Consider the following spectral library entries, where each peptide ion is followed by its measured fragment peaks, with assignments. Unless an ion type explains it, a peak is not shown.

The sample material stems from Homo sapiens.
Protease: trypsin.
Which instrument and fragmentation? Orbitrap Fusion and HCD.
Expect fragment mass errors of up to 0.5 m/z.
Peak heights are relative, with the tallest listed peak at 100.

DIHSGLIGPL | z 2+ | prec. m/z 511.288
201.12 7 a(2)
229.19 100 y(2) or b(2)
286.16 53 y(3)
338.13 9 a(3)
366.24 13 b(3)
453.20 11 b(4)
623.38 58 b(6)
624.41 18 b(6) isotope
708.48 7 a(7)
736.46 23 b(7)
737.53 11 b(7) isotope
793.47 53 y(8)
794.48 20 y(8) isotope
P(correct): 99%